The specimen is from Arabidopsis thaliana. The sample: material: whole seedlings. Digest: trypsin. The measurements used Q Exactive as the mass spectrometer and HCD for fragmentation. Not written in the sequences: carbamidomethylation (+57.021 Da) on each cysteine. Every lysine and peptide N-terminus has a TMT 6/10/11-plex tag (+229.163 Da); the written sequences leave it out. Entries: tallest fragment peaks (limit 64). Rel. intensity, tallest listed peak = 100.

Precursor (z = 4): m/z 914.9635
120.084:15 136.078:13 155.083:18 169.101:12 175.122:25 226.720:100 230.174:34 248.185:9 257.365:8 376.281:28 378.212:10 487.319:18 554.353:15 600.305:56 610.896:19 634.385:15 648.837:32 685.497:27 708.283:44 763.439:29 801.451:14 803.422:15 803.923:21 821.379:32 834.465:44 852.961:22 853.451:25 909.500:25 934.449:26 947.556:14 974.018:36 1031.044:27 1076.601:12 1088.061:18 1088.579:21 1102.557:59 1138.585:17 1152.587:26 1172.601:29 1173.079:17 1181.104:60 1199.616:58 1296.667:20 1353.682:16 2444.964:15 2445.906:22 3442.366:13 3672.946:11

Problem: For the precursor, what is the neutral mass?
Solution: 3655.825 Da, where the mass equals 4 times (m/z − 1.00728).

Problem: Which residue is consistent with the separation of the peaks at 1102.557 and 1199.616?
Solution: The gap amounts to 97.059; the matching residue is proline (P) at residue mass 97.053.

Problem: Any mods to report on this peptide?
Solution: No modification to report.

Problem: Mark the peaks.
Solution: y1 +R at 175.122; y6 at 708.283; y7 +L at 821.379; y8 +L at 934.449; y10 +PA at 1102.557; y11 +P at 1199.616; y11++ at 600.305; y12 +P at 1296.667; y12++ at 648.837; y13 +G at 1353.682; b3 +ASV at 487.319; b4 +F at 634.385; b5 +E at 763.439; b6 +A at 834.465; b7 +I at 947.556; b8 +E at 1076.601; b12++ at 803.422; b13++ +V at 852.961; b14++ +I at 909.500; b15++ +E at 974.018; b16++ +N at 1031.044; b17++ +N at 1088.061; b18++ +E at 1152.587; b19++ +G at 1181.104; b19-NH3++ at 1172.601; int(GP) at 155.083; int(PA) at 169.101; F immonium at 120.084; cleaved tag at 230.174; b12++ M+1 at 803.923; b13++ M+1 at 853.451; b17++ M+1 at 1088.579

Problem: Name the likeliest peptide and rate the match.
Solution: {"ASVFEAIEEEDRVIENNEGPPPALLGSCNDR": "99%"}

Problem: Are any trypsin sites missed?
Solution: 1, located after R12.

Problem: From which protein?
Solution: Protein TONNEAU 1a (TON1A, Q9FQ25), residues 34 to 64; number of other genes with the same peptide: 3.